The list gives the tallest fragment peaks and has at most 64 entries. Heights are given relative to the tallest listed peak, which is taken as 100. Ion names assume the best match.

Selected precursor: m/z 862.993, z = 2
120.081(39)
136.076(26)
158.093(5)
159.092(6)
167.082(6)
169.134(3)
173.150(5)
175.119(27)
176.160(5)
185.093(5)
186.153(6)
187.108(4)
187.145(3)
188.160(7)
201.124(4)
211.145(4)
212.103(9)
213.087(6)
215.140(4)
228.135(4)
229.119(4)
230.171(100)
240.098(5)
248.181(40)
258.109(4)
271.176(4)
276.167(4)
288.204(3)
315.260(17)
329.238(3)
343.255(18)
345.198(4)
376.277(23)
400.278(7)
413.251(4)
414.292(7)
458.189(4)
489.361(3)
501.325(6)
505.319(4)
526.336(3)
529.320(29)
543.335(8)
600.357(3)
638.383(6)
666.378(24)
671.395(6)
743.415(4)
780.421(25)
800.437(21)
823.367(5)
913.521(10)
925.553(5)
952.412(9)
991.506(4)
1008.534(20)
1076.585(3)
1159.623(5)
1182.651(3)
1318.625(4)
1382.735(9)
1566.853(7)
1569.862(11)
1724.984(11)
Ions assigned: y1 +R at 175.119 | y2 +I at 288.204 | y7 at 925.553 | y9 +QE at 1182.651 | y11 +AE at 1382.735 | b1 +[+229.1629]-L at 343.255 | b2 +A at 414.292 | b3 +E at 543.335 | b4 +Q at 671.395 | b5 +E at 800.437 | b6 +I at 913.521 | b7 +Y at 1076.585 | y1-NH3 at 158.093 | y2-NH3 at 271.176 | b8-H2O at 1159.623 | a1 at 315.260 | parent at 1724.984 | internal AEQE at 458.189 | imm. F at 120.081 | imm. Y at 136.076 | tag ion at 230.171
Rank 1: [+229.1629]-LAEQEIYTFLIR
ID confidence: confident
Not ruled out: nothing close
Chemical formula: C78[13C]4H130N17[15N]O22; Theoretical neutral mass: 1723.9712 Da; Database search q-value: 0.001; Precursor neutral mass: 1723.971 Da

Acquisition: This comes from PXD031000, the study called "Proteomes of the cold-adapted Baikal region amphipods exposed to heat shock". Sample conditions: organism: Eulimnogammarus verrucosus; material: whole body; mixed conditions: heat shock (24.6 °C, 24 h), control 6 °C before and after exposition, pooled reference. Digestion of the proteins employed trypsin. Analysis was carried out on Q Exactive. Fragment peaks have been charge-reduced to 1+ wherever their charge could be determined.